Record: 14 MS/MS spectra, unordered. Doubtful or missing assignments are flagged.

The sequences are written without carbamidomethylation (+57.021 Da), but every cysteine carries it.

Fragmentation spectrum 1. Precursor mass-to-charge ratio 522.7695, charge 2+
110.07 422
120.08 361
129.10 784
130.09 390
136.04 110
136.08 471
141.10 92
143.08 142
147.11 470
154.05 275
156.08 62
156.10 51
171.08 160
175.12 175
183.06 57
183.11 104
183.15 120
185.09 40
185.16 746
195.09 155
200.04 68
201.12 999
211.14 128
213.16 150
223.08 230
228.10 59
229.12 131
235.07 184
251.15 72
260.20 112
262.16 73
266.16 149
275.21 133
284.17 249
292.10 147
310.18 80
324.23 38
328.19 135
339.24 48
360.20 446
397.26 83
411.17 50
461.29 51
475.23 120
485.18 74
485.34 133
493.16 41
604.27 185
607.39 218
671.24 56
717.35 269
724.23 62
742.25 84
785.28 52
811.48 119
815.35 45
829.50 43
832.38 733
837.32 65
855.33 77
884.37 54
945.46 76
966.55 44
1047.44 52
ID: VIDIEN[Deamidated]GQR, confident
Cleavages seen: 7 of 8; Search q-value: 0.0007; Measured neutral mass: 1043.524 Da
Peak assignments:
| m/z | ion |
|---|---|
| 185.16 | a2 |
| 832.38 | y7 |
| 360.20 | y3 |
| 717.35 | y6 |
| 604.27 | y5 |
| 175.12 | y1 |
| 213.16 | b2 |
| 328.19 | b3 |
| 475.23 | y4 |
| 310.18 | b3-H2O |
| 945.46 | y8 |
| 815.35 | y7-NH3 |

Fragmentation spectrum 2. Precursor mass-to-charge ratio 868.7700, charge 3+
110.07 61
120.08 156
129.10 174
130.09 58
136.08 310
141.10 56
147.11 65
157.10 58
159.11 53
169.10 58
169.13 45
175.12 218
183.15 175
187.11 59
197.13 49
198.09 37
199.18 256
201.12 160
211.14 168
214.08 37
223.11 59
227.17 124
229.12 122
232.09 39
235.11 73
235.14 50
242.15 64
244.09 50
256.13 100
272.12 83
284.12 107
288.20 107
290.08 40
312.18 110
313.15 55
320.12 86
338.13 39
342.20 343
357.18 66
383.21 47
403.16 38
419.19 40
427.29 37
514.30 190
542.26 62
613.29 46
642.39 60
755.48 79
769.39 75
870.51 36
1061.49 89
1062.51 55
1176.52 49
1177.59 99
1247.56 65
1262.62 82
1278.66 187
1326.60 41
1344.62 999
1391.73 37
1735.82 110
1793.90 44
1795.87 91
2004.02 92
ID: LIDLQSFLSGSVPADYENLTEHR, fairly confident
Cleavages seen: 10 of 22; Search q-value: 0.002; Measured neutral mass: 2603.288 Da
Peak assignments:
| m/z | ion |
|---|---|
| 1344.62 | y11 |
| 342.20 | b3 |
| 136.08 | imm. Y |
| 199.18 | a2 |
| 175.12 | y1 |
| 201.12 | int. LS |
| 120.08 | imm. F |
| 227.17 | b2 |
| 229.12 | int. ID |
| 312.18 | y2 |
| 284.12 | int. PAD |
| 1061.49 | y8 |
| 769.39 | y6 |
| 235.11 | int. SF |
| 357.18 | int. DLQ |
| 1247.56 | y10 |
| 242.15 | int. LQ |
| 542.26 | y4 |
| 110.07 | imm. H |
| 187.11 | int. SV |
| 169.10 | int. PA |
| 141.10 | int. PA-CO |
| 159.11 | int. SV-CO |
| 244.09 | int. EN |
| 197.13 | int. VP |
| 1176.52 | y9 |
| 169.13 | int. VP-CO |
| 1326.60 | y11-H2O |
| 232.09 | int. SGS |
| 214.08 | int. SGS-H2O |

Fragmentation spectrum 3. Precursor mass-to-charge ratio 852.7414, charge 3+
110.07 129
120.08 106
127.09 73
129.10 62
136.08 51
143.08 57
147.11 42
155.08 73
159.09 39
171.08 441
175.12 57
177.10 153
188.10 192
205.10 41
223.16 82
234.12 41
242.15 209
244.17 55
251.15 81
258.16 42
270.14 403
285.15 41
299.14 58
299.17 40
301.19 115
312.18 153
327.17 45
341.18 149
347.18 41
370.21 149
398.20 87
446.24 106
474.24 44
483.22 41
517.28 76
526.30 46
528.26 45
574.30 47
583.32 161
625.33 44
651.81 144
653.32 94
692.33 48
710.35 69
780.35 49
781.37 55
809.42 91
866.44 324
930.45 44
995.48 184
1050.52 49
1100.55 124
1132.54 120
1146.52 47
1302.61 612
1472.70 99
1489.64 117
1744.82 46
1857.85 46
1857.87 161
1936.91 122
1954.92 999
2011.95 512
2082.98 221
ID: GFP[Oxidation]GVAGPP[Oxidation]GSQGLP[Oxidation]GHEGPEGPQGPK, leaning
Measured neutral mass: 2555.202 Da
Peak assignments:
| m/z | ion |
|---|---|
| 1954.92 | y20 |
| 1302.61 | y13 |
| 2011.95 | y21 |
| 171.08 | int. P[Oxidation]G |
| 270.14 | int. P[Oxidation]GV |
| 866.44 | y9 |
| 2082.98 | y22 |
| 995.48 | y10 |
| 1857.87 | y19 |
| 583.32 | y6 |
| 177.10 | a2 |
| 341.18 | int. P[Oxidation]GVA |
| 651.81 | y13²⁺ |
| 110.07 | imm. H |
| 1936.91 | y20-H2O |
| 1132.54 | y11 |
| 301.19 | y3 |
| 120.08 | imm. F |
| 1472.70 | y15 |
| 809.42 | y8 |
| 398.20 | int. P[Oxidation]GVAG |
| 127.09 | int. GP-CO |
| 155.08 | int. GP |
| 129.10 | y1-H2O |
| 143.08 | int. P[Oxidation]G-CO |
| 244.17 | y2 |
| 781.37 | b17²⁺ |
| 526.30 | y5 |
| 1744.82 | y18 |
| 147.11 | y1 |
| 483.22 | int. PP[Oxidation]GSQ |
| 285.15 | int. GVAG |
| 205.10 | b2 |
| 299.17 | int. QGL |

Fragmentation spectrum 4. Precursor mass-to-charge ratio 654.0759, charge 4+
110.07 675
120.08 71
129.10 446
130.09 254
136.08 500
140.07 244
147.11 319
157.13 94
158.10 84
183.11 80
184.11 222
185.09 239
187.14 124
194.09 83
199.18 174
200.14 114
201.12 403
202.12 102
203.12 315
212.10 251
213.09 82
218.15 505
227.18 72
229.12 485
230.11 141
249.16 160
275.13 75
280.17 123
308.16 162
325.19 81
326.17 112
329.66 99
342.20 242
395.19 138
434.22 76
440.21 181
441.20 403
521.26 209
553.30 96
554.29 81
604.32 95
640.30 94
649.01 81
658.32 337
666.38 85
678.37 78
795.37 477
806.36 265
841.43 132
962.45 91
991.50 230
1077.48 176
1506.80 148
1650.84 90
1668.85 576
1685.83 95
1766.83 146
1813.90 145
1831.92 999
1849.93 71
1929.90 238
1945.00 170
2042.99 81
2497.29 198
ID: QTLDLLYGNIRPAS[Phospho]PVHHSSEAK, fairly confident
Cleavages seen: 11 of 22; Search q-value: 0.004; Measured neutral mass: 2612.274 Da
Peak assignments:
| m/z | ion |
|---|---|
| 1831.92 | y17-H3PO4 |
| 110.07 | imm. H |
| 1668.85 | y16-H3PO4 |
| 218.15 | y2 |
| 136.08 | imm. Y |
| 229.12 | int. LD |
| 795.37 | y7 |
| 129.10 | y1-H2O |
| 201.12 | y2-NH3 |
| 441.20 | b4-NH3 |
| 658.32 | y6 |
| 147.11 | y1 |
| 130.09 | y1-NH3 |
| 212.10 | b2-H2O |
| 342.20 | int. LDL |
| 1929.90 | y17 |
| 991.50 | y9 |
| 521.26 | y5 |
| 440.21 | b4-H2O |
| 199.18 | int. LL-CO |
| 1945.00 | y18-H3PO4 |
| 1766.83 | y16 |
| 230.11 | b2 |
| 200.14 | y2-H2O |
| 326.17 | b3-NH3 |
| 202.12 | a2 |
| 329.66 | y6²⁺ |
| 553.30 | b5-H2O |
| 640.30 | y6-H2O |
| 666.38 | b6-H2O |
| 213.09 | b2-NH3 |
| 554.29 | b5-NH3 |
| 325.19 | b3-H2O |
| 2042.99 | y18 |
| 434.22 | y4 |
| 275.13 | int. HH |
| 227.18 | int. LL |

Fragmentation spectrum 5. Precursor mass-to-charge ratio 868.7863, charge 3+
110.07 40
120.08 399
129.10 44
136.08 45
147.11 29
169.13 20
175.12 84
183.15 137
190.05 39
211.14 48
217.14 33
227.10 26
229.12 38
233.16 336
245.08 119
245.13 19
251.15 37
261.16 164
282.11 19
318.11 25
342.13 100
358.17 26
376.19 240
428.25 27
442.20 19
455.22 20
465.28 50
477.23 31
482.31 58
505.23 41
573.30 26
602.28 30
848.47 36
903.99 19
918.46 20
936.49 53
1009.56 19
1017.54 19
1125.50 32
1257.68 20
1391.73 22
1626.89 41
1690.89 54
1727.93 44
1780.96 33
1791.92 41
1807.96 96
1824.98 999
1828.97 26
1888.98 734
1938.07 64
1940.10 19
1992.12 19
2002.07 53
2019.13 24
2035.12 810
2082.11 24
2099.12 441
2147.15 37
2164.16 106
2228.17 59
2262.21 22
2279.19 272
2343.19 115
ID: FLDEPIPTGGVRPQM[Oxidation]THTQPPIR isolated at M+1, fairly confident
Cleavages seen: 10 of 22; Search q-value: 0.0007; Measured neutral mass: 2603.337 Da (M+1 peak)
Peak assignments:
| m/z | ion |
|---|---|
| 1824.98 | y17-CH4SO |
| 2035.12 | y19-CH4SO |
| 1888.98 | y17 |
| 2099.12 | y19 |
| 120.08 | imm. F |
| 233.16 | a2 |
| 2279.19 | y21-CH4SO |
| 376.19 | b3 |
| 261.16 | b2 |
| 183.15 | int. PI-CO |
| 245.08 | int. DE |
| 2343.19 | y21 |
| 2164.16 | y20-CH4SO |
| 342.13 | int. DEP |
| 175.12 | y1 |
| 1938.07 | y18-CH4SO |
| 2228.17 | y20 |
| 482.31 | y4 |
| 1690.89 | y15 |
| 2002.07 | y18 |
| 936.49 | y17-NH3²⁺ |
| 465.28 | y4-NH3 |
| 211.14 | int. PI |
| 1727.93 | y16-CH4SO |
| 505.23 | b4 |
| 1626.89 | y15-CH4SO |
| 1791.92 | y16 |
| 110.07 | imm. H |
| 229.12 | int. LD |
| 848.47 | y7 |
| 477.23 | a4 |
| 602.28 | b5 |
| 227.10 | int. EP |
| 2082.11 | y19-NH3 |
| 1257.68 | y11-CH4SO |
| 455.22 | int. LDEP |

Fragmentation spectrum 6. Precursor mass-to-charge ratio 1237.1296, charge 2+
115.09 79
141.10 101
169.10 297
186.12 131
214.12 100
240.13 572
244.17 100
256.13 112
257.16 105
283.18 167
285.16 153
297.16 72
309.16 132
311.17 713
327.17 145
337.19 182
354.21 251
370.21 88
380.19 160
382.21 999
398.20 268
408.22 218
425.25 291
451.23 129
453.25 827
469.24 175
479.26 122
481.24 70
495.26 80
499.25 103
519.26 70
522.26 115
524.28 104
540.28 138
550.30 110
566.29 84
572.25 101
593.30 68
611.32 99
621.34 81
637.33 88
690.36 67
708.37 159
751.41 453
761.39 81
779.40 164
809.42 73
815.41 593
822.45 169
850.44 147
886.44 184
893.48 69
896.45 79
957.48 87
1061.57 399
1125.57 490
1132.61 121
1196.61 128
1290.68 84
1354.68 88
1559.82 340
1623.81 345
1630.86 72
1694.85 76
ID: PAAPATQRNGAYTGSTGTPTRELR, tentative
Measured neutral mass: 2472.245 Da
Peak assignments:
| m/z | ion |
|---|---|
| 240.13 | b3 |
| 169.10 | b2 |
| 408.22 | b5 |
| 337.19 | b4 |
| 141.10 | a2 |
| 637.33 | b7 |

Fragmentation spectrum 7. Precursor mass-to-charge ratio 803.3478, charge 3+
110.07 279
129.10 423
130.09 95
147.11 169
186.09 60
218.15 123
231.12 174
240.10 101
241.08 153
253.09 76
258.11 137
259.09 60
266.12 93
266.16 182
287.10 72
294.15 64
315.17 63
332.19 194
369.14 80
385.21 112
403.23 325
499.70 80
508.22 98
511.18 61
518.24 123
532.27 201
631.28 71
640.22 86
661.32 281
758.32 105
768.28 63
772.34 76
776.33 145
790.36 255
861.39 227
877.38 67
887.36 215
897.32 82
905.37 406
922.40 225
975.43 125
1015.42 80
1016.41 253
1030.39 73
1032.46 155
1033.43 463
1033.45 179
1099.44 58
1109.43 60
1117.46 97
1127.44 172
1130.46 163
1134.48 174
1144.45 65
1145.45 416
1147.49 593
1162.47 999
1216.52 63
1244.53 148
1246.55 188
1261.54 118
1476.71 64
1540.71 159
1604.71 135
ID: KHHDEEEQEVN[Deamidated]GNAEEEANAK, fairly confident
Cleavages seen: 16 of 20; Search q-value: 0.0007; Measured neutral mass: 2407.022 Da
Peak assignments:
| m/z | ion |
|---|---|
| 1162.47 | b9 |
| 1147.49 | y11 |
| 1033.43 | b8 |
| 129.10 | y1-H2O |
| 1145.45 | b9-NH3 |
| 905.37 | b7 |
| 661.32 | y6 |
| 110.07 | imm. H |
| 790.36 | y7 |
| 1016.41 | b8-NH3 |
| 861.39 | y8 |
| 887.36 | b7-H2O |
| 532.27 | y5 |
| 332.19 | y3 |
| 1246.55 | y12 |
| 266.16 | b2 |
| 1134.48 | a9 |
| 147.11 | y1 |
| 1130.46 | y11-NH3 |
| 1032.46 | y10 |
| 241.08 | int. EE-H2O |
| 776.33 | b6 |
| 258.11 | int. EQ |
| 975.43 | y9 |
| 218.15 | y2 |
| 518.24 | b4 |
| 1261.54 | b10 |
| 385.21 | b3-H2O |
| 758.32 | b6-H2O |
| 240.10 | int. EQ-H2O |
| 508.22 | b8-H2O²⁺ |
| 130.09 | y1-NH3 |
| 1015.42 | b8-H2O |
| 253.09 | int. HD |
| 772.34 | y7-H2O |
| 287.10 | int. N[Deamidated]GN |
| 631.28 | b10²⁺ |
| 877.38 | a7 |
| 315.17 | y3-NH3 |
| 511.18 | int. HDEE |
| 259.09 | int. EE |
| 186.09 | int. NA |

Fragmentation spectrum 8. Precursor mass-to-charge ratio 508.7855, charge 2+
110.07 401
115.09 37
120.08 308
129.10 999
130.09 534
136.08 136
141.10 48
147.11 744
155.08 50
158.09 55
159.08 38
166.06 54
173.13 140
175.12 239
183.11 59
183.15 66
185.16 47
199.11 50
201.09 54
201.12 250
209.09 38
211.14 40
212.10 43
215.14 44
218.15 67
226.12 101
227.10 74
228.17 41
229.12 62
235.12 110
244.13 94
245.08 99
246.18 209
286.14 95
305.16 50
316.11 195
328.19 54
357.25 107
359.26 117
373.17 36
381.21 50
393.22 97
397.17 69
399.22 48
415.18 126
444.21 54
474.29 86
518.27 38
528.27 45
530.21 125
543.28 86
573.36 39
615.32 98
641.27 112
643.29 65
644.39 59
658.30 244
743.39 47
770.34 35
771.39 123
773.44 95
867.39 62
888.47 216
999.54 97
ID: KDEAVDIVK, confident
Cleavages seen: 8 of 8; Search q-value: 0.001; Protein: Protein disulfide-isomerase (LOC118272081, A0A9R0D8G2); Measured neutral mass: 1015.556 Da
Peak assignments:
| m/z | ion |
|---|---|
| 129.10 | y1-H2O |
| 147.11 | y1 |
| 130.09 | y1-NH3 |
| 658.30 | b6 |
| 888.47 | y8 |
| 246.18 | y2 |
| 316.11 | int. DEA |
| 415.18 | int. DEAV |
| 771.39 | b7 |
| 359.26 | y3 |
| 641.27 | b6-NH3 |
| 226.12 | b2-H2O |
| 286.14 | int. AVD |
| 773.44 | y7 |
| 244.13 | b2 |
| 474.29 | y4 |
| 543.28 | b5 |
| 227.10 | b2-NH3 |
| 328.19 | int. VDI |
| 444.21 | b4 |
| 399.22 | int. AVDI |
| 743.39 | a7 |
| 228.17 | y2-H2O |
| 573.36 | y5 |
| 373.17 | b3 |

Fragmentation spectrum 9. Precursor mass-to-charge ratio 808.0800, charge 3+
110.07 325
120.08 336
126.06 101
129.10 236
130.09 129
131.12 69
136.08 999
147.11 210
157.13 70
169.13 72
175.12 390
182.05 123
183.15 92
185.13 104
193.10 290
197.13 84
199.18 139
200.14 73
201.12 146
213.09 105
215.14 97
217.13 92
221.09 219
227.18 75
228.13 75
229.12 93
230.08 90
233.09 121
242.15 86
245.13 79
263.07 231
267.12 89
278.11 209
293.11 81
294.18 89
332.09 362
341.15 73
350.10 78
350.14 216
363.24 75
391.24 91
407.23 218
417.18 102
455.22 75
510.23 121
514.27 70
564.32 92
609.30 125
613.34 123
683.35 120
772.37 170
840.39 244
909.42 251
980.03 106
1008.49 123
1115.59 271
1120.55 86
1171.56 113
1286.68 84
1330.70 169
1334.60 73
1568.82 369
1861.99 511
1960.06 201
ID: DM[Oxidation]SIPPPVPNEIPVHVGEQPPR isolated at M+1, fairly confident
Cleavages seen: 8 of 21; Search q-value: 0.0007; Measured neutral mass: 2421.218 Da (M+1 peak)
Peak assignments:
| m/z | ion |
|---|---|
| 1861.99 | y17 |
| 175.12 | y1 |
| 1568.82 | y14 |
| 332.09 | b3-H2O |
| 110.07 | imm. H |
| 1115.59 | y10 |
| 263.07 | b2 |
| 609.30 | y5-NH3 |
| 683.35 | y6 |
| 980.03 | y18²⁺ |
| 391.24 | int. PPPV |
| 294.18 | int. PPV |
| 350.10 | b3 |
| 341.15 | int. PNE |

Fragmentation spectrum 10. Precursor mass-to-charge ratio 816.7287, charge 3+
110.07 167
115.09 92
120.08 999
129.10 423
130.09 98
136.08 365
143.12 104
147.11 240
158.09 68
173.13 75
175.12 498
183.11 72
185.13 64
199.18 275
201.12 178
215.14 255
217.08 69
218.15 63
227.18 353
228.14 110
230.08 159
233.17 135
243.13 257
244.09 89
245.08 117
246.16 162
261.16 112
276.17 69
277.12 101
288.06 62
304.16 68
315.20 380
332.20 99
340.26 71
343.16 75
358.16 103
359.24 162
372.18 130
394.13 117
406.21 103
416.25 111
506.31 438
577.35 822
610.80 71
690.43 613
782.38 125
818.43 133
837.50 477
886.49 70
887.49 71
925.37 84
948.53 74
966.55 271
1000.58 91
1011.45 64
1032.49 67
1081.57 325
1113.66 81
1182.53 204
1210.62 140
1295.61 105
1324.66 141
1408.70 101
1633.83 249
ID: FKDDYLNN[Deamidated]LNEDEFLAFIAR, tentative; or FKDDYLN[Deamidated]NLNEDEFLAFIAR, tentative
Same sequence; the site is what is uncertain.
Measured neutral mass: 2447.164 Da
Peak assignments (best match):
| m/z | ion |
|---|---|
| 120.08 | imm. F |
| 577.35 | y5 |
| 690.43 | y6 |
| 175.12 | y1 |
| 837.50 | y7 |
| 506.31 | y4 |
| 136.08 | imm. Y |
| 1081.57 | y9 |
| 966.55 | y8 |
| 359.24 | y3 |
| 246.16 | y2 |
| 230.08 | int. NN[Deamidated] |
| 1324.66 | y11 |
| 1210.62 | y10 |
| 233.17 | int. FL-CO |
| 782.38 | b6 |
| 245.08 | int. ED |
| 394.13 | int. DDY |
| 261.16 | int. FL |
| 228.14 | int. LN |
| 277.12 | int. EF |
| 332.20 | int. FLA |
| 244.09 | int. NE |
| 343.16 | int. LNN[Deamidated] |
| 948.53 | y8-H2O |
| 217.08 | int. ED-CO |
| 276.17 | b2 |
| 158.09 | y1-NH3 |
| 185.13 | int. LA |
| 1011.45 | b8 |

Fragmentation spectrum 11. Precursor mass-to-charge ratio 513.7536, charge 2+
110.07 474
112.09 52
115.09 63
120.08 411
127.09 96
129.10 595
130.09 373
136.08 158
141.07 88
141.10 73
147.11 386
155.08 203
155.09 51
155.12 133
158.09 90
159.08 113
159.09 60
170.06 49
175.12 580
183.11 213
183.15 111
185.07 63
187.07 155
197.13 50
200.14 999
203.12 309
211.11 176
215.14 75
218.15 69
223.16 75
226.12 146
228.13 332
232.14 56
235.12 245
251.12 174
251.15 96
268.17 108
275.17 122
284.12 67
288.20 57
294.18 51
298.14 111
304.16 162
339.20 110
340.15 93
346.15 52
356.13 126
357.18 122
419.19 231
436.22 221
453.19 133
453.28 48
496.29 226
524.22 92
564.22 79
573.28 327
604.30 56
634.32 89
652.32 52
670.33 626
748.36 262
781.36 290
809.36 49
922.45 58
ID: NLEPHW[Dioxidation]AK, fairly confident
Cleavages seen: 6 of 7; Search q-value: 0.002; Measured neutral mass: 1025.493 Da
Peak assignments:
| m/z | ion |
|---|---|
| 200.14 | a2 |
| 670.33 | y5 |
| 129.10 | y1-H2O |
| 110.07 | imm. H |
| 147.11 | y1 |
| 130.09 | y1-NH3 |
| 228.13 | b2 |
| 573.28 | y4 |
| 781.36 | y6-H2O |
| 235.12 | int. PH |
| 419.19 | y3-NH3 |
| 436.22 | y3 |
| 211.11 | b2-NH3 |
| 453.19 | int. PHW[Dioxidation] |
| 356.13 | int. HW[Dioxidation] |
| 357.18 | b3 |
| 340.15 | b3-NH3 |
| 524.22 | int. PHW[Dioxidation]A |
| 218.15 | y2 |
| 159.09 | imm. W |
| 809.36 | b6 |

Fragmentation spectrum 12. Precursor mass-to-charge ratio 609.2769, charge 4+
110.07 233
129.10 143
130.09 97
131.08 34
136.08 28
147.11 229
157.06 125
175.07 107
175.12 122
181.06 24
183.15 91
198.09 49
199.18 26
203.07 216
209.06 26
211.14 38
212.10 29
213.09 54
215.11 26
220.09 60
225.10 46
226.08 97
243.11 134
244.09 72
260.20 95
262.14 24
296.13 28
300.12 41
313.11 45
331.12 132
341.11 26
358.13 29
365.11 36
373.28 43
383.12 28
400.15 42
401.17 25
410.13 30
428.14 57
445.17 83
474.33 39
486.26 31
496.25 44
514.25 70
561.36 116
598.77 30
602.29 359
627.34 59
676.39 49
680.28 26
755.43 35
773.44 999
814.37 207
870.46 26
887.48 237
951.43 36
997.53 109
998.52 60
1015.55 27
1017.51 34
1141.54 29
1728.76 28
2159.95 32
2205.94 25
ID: LPPNM[Oxidation]HSAW[Dioxidation]GVGSTHPDPSQDR, doubtful
Measured neutral mass: 2433.078 Da
Peak assignments:
| m/z | ion |
|---|---|
| 602.29 | y5 |
| 110.07 | imm. H |
| 814.37 | y7 |
| 331.12 | int. SQD |
| 175.12 | y1 |
| 183.15 | a2 |
| 313.11 | int. SQD-H2O |
| 300.12 | int. DPS |
| 211.14 | b2 |
| 951.43 | y8 |
| 2159.95 | y20-CH4SO |
| 598.77 | y11²⁺ |
| 1728.76 | y16 |
| 680.28 | int. PPNM[Oxidation]HS |
| 2205.94 | y20-H2O |

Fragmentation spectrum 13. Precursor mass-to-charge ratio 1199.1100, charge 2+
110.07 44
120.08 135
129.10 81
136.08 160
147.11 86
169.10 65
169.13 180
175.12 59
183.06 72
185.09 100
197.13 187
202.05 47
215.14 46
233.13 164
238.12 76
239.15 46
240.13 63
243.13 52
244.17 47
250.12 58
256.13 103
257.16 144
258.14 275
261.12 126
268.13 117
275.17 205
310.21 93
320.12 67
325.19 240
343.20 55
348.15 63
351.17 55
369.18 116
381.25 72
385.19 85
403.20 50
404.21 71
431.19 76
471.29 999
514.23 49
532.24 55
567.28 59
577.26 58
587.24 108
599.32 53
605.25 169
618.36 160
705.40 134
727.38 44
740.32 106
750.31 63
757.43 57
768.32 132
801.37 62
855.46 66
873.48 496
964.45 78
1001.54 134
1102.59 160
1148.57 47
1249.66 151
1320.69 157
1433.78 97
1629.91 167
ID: YPSTTW[Dioxidation]PVLAFTGAPASFPVQK, fairly confident
Cleavages seen: 14 of 21; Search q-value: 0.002; Measured neutral mass: 2396.205 Da
Peak assignments:
| m/z | ion |
|---|---|
| 471.29 | y4 |
| 873.48 | y8 |
| 258.14 | y2-NH3 |
| 325.19 | int. PVQ |
| 275.17 | y2 |
| 197.13 | int. PV |
| 169.13 | int. PV-CO |
| 605.25 | int. PSTTW[Dioxidation] |
| 1629.91 | y16 |
| 233.13 | a2 |
| 618.36 | y5 |
| 136.08 | imm. Y |
| 1102.59 | y11 |
| 1320.69 | y13 |
| 1249.66 | y12 |
| 257.16 | y2-H2O |
| 120.08 | imm. F |
| 1001.54 | y10 |
| 705.40 | y6 |
| 768.32 | b6 |
| 261.12 | b2 |
| 740.32 | a6 |
| 256.13 | int. PAS |
| 185.09 | int. PS |
| 1433.78 | y14 |
| 310.21 | int. PVL |
| 147.11 | y1 |
| 129.10 | y1-H2O |
| 964.45 | b8 |
| 238.12 | int. PAS-H2O |
| 431.19 | b4-H2O |
| 381.25 | int. PVLA |
| 320.12 | int. TW[Dioxidation] |
| 855.46 | y8-H2O |
| 169.10 | int. AP |
| 240.13 | int. APA |
| 750.31 | b6-H2O |
| 348.15 | b3 |
| 532.24 | b5-H2O |
| 599.32 | int. PASFPV |
| 1148.57 | b10 |

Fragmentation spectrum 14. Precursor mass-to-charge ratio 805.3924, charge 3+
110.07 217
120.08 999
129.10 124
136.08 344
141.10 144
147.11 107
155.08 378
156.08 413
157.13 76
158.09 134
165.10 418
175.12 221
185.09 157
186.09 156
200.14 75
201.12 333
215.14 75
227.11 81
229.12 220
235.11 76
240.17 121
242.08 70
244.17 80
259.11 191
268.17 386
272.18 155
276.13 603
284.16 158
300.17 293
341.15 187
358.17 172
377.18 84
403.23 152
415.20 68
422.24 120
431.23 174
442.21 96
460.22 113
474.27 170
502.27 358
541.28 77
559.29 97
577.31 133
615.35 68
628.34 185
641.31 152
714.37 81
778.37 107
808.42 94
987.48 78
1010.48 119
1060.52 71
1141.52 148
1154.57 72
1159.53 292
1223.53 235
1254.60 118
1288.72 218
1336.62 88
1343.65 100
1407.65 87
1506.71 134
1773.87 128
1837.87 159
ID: FQTTVPGIYAIGDCIHGPM[Oxidation]LAH, fairly confident
Cleavages seen: 10 of 21; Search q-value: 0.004; Measured neutral mass: 2413.155 Da
Peak assignments:
| m/z | ion |
|---|---|
| 120.08 | imm. F |
| 276.13 | b2 |
| 156.08 | y1 |
| 268.17 | int. PGI |
| 502.27 | int. PGIYA |
| 136.08 | imm. Y |
| 1159.53 | y11-CH4SO |
| 1223.53 | y11 |
| 110.07 | imm. H |
| 259.11 | b2-NH3 |
| 431.23 | int. PGIY |
| 1837.87 | y17 |
| 641.31 | y6 |
| 1506.71 | y14-CH4SO |
| 577.31 | y6-CH4SO |
| 1773.87 | b16 |
| 460.22 | b4-H2O |
| 778.37 | y7 |
| 1343.65 | y13-CH4SO |
| 1336.62 | y12 |
| 1407.65 | y13 |
| 377.18 | b3 |
| 227.11 | y2 |
| 714.37 | y7-CH4SO |
| 987.48 | y9-CH4SO |
| 615.35 | int. PGIYAI |

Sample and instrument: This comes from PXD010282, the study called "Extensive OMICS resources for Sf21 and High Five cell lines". Organisms in this study: Spodoptera frugiperda and Trichoplusia ni. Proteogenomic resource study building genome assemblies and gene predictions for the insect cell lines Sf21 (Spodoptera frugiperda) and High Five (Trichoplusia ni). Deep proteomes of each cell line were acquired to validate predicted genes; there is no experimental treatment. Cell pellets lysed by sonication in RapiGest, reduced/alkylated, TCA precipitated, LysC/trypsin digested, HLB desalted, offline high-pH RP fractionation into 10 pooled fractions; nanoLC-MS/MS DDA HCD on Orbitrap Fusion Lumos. Peptides were generated by digestion with trypsin. The software merged each recognised isotope cluster into one peak at charge 1.